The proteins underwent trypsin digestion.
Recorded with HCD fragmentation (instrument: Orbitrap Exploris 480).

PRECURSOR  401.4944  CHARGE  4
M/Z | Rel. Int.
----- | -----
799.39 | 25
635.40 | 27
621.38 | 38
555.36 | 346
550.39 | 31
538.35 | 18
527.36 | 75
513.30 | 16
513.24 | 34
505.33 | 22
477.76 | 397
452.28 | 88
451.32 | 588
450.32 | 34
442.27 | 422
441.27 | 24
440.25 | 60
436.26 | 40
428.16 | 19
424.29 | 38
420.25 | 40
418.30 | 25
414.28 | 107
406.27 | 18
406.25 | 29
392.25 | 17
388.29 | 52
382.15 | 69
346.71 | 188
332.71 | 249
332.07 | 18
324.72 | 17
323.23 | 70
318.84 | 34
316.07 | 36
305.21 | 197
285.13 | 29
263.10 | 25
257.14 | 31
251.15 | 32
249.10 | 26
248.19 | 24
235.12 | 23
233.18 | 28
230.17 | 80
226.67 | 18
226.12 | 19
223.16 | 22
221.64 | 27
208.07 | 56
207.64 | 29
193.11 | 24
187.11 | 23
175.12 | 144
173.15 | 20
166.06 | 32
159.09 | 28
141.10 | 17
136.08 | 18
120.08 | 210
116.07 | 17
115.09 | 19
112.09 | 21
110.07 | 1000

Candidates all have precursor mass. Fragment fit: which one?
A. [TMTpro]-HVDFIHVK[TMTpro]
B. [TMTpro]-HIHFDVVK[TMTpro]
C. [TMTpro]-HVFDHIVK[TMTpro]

[TMTpro]-HIHFDVVK[TMTpro], candidate B. Matched b and y ion counts: 4 for A, 9 for B and 4 for C.

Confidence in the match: 99%
Peak assignments: 110.07 -> Imm-H, 120.08 -> Imm-F, 221.64 -> b1++, 223.16 -> int. IH-CO, 251.15 -> int. IH, 257.14 -> int. HF-CO, 263.10 -> int. FD, 285.13 -> int. HF, 305.21 -> cleaved tag, 318.84 -> b5+++, 346.71 -> b3++, 414.28 -> a1, 420.25 -> b4++, 442.27 -> b1, 451.32 -> y1, 477.76 -> b5++, 513.24 -> int. IHFD, 527.36 -> a2, 550.39 -> y2, 555.36 -> b2